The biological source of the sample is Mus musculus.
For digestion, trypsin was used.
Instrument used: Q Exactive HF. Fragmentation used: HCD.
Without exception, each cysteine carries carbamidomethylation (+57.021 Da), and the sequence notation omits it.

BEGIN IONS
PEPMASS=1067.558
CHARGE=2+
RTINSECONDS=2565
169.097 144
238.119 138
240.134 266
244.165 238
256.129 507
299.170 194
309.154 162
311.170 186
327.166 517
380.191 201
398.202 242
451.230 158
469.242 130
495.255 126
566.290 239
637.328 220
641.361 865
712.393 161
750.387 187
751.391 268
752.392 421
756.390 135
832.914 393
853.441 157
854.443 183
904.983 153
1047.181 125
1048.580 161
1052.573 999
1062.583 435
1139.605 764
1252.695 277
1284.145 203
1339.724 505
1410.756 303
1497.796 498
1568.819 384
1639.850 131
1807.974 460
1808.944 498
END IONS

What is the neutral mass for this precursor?
2133.101 Da, calculated as (m/z − 1.00728) × 2.

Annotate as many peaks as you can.
244.17 y2 +PK, 641.36 y6, 712.39 y7 +A, 1052.57 y11, 1139.61 y12 +S, 1252.70 y13 +L, 1339.72 y14 +S, 1410.76 y15 +A, 1497.80 y16 +S, 1568.82 y17 +A, 1639.85 y18 +A, 1807.97 y20 +PA, 256.13 b3 +SPA, 327.17 b4 +A, 495.26 b6 +PA, 566.29 b7 +A, 637.33 b8 +A, 238.12 b3-18, 309.15 b4-18, 299.17 a4, 169.10 PA internal, 240.13 PAA internal, 311.17 AAPA internal, 398.20 APQT internal, 469.24 PAAASA internal

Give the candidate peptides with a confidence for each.
1. SPAAPAAASASLSPATAAPQTAPK - 99%

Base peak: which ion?
That peak, m/z 1052.573, is y11: the last 11 residues (PATAAPQTAPK), charge 1+.

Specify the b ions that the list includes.
b3, b4, b6, b7 and b8.

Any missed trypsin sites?
Zero.

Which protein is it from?
Nascent polypeptide-associated complex subunit alpha, muscle-specific form (Naca, P70670), residues 1647 to 1670.